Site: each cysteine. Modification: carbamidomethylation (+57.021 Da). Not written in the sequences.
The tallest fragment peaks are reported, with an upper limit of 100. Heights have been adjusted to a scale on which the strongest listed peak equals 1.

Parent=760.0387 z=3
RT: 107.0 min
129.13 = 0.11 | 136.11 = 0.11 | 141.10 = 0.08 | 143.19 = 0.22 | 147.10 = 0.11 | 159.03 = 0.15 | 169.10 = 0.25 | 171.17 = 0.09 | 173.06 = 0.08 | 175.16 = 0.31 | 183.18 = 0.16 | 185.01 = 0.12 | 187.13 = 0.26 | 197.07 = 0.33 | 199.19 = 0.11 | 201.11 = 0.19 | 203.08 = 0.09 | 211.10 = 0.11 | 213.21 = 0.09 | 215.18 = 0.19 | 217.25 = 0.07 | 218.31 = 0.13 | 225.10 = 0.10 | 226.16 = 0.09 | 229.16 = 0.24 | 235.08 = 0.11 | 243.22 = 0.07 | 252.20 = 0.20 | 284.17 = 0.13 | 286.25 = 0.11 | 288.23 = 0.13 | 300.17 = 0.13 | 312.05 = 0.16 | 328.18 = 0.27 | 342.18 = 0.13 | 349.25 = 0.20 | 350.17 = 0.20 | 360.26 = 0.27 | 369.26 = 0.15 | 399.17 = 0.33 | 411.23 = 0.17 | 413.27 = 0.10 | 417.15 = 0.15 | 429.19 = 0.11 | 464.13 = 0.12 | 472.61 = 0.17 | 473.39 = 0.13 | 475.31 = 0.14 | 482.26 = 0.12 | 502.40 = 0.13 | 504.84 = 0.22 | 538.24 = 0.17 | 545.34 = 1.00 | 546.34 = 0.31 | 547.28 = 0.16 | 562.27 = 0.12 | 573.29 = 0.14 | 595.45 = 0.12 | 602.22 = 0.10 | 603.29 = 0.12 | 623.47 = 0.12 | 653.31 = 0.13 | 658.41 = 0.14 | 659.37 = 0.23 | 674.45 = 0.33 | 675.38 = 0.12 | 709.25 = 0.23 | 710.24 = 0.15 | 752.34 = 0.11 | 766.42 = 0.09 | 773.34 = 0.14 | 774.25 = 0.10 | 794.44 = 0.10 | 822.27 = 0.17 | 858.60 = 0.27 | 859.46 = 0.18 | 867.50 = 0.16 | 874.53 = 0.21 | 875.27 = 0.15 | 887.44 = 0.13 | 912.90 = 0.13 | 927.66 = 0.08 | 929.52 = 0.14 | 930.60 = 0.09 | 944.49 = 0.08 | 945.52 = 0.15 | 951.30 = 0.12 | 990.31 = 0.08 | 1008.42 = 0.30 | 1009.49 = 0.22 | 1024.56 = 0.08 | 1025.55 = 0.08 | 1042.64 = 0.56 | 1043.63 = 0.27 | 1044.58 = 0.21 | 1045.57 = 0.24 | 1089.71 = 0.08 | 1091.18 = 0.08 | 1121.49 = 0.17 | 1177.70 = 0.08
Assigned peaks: 147.10 y1 +K; 218.31 y2 +A; 349.25 y3 +M; 175.16 y3^2; 545.34 y5 +PV; 658.41 y6 +I; 858.60 y8 +VT; 929.52 y9 +A; 235.08 b2 +M(+15.99)S; 562.27 b5 +DPD; 709.25 b6 +M(+15.99); 822.27 b7 +I; 951.30 b8 +E; 1008.42 b9 +G; 1121.49 b10 +I; 867.50 b16^2; 129.13 y1-H2O; 201.11 y2-NH3; 217.25 b2-H2O; 429.19 b4-H2O; 990.31 b9-H2O; 546.34 y5 isotope; 859.46 y8 isotope; 930.60 y9 isotope; 1009.49 b9 isotope
ID: M(+15.99)SDPDM(+15.99)IEGIIDAVTIPVMAK [99%]
Modified residues: oxidation on M1 and oxidation on M6 | Elemental formula: C97H164N22O34S3 | Theoretical neutral mass: 2277.0942 Da | Precursor error: +0.0 ppm | Explained intensity: 30% | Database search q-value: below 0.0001 | Protein's organism: Mycolicibacterium smegmatis

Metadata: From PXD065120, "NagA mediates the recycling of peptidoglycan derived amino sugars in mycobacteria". The sample was taken from Mycolicibacterium smegmatis. Conditions of this sample: material: whole cells; medium: Middlebrook 7H9; time: mid-exponential phase (OD600 0.8); genotype: wild type. Protease used: trypsin. Spectrometer: Orbitrap Fusion. MS2 resolution: low (0.5 m/z tolerance).